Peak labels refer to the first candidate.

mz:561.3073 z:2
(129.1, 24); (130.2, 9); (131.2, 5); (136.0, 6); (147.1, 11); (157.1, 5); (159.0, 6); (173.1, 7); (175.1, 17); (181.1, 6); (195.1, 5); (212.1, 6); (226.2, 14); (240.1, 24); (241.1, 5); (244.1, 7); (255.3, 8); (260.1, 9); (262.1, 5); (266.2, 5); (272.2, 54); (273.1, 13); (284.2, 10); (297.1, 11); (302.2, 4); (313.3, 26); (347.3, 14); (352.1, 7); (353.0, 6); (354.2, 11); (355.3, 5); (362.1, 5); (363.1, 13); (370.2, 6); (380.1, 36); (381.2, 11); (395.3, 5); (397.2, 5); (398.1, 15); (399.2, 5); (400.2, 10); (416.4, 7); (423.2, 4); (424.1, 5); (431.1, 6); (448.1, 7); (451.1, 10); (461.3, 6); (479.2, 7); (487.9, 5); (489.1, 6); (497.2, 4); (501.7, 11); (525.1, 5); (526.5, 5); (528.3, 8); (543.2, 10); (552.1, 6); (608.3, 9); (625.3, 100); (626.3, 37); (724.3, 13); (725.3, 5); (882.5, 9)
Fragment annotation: y1 at 175.1; y2 at 272.2; y3 at 400.2; y4 at 528.3; y5 at 625.3; y5^2+ at 313.3; y6 at 724.3; y8 at 882.5; b2 at 240.1; b3 at 297.1; b4 at 398.1; b5 at 497.2; y1-18 at 157.1; y5-17 at 608.3; b4-18 at 380.1; b5-18 at 479.2; a2 at 212.1; a4 at 370.2; b4 isotope at 399.2; y5 isotope at 626.3; y6 isotope at 725.3
Suggested sequence: (-17.03)-QQGTVPQKPR [99%]
Mods: ammonia loss on the N-terminus
Calculated monoisotopic mass: 1120.5989 Da
Error: +1.0 ppm
Backbone bonds with an ion: 8 of 9
Source protein: Polymerase delta-interacting protein 3 (Poldip3, Q8BG81)
Protein's organism: Mus musculus

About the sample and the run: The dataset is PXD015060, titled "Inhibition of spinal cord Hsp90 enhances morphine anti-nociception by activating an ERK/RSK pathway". Species sampled: Mus musculus. The sample: material: spinal cord lysate; extract: SDS-PAGE gel slice, in-gel trypsin digest. Instrument = Orbitrap Fusion Lumos. Fragment masses are of low resolution, good to about 0.5 m/z.